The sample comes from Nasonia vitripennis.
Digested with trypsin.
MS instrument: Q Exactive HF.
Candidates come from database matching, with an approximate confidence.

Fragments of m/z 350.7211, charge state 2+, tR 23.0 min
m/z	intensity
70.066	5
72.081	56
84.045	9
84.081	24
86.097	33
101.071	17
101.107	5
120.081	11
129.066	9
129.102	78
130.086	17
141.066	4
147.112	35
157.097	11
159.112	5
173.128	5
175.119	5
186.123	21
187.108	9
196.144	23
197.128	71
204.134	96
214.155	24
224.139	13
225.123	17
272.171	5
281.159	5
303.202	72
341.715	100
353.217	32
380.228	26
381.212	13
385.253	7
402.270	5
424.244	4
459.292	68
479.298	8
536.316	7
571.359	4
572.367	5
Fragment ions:
mz,ion
72.081,Imm-V
84.045,Imm-Q-NH3
84.081,Imm-K-NH3
86.097,Imm-L/I
101.071,a1
101.107,Imm-K
129.102,y1-H2O
130.086,y1-NH3
147.112,y1
157.097,internal-GV
186.123,y2-H2O
187.108,y2-NH3
204.134,y2
214.155,a2
224.139,b2-H2O
225.123,b2-NH3
281.159,b3-H2O
303.202,y3
341.715,p-H2O++
380.228,b4-H2O
381.212,b4-NH3
402.270,y4
459.292,y5
479.298,b5-H2O
536.316,b6-H2O
Match: QLGVVGK, probability 99%
Modifications: none | Precursor error: -0.4 ppm | Explained intensity: 80% | Bonds covered: 5 of 6 | Protein: Cytoplasmic aconitate hydratase (A0A7M7TAC9) | Position in protein: 273-279 | Precursor neutral mass: 699.428 Da | Residues the ladder does not order: Q1-L2